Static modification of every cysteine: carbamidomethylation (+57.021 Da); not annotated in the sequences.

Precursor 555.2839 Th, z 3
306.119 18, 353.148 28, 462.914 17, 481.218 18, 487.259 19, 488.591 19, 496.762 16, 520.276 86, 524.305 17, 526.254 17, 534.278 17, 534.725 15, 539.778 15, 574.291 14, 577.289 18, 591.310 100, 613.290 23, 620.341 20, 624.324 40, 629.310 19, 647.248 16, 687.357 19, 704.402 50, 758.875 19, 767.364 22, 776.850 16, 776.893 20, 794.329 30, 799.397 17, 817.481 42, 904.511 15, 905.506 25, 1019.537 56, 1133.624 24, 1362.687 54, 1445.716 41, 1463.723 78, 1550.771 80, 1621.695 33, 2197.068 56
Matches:
1. LSTDDLN(+0.98)SLIAHAHR (98%)
Modified residues: deamidation on N7
Elemental formula: C70H114N22O25
Cleavages seen: 10 of 14
Protein: MICOS complex subunit MIC60 (IMMT, Q16891)
Protein's organism: Homo sapiens
Order taken from the database: D5-L6, H12-R15
Assignments:
520.276	y_4
574.291	y_5-NH3
591.310	y_5
624.324	y_11++
687.357	y_6-NH3
704.402	y_6
767.364	y_14-NH3++
817.481	y_7
904.511	y_8
1019.537	y_9
1362.687	y_12
1445.716	y_13-H2O
1463.723	y_13
1550.771	y_14

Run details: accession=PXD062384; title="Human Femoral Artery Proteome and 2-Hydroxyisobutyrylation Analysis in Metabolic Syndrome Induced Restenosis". The origin of the sample is Homo sapiens. The proteins underwent trypsin digestion. MS instrument: timsTOF Pro. Charge deconvolution was applied to those fragments whose charge was readable.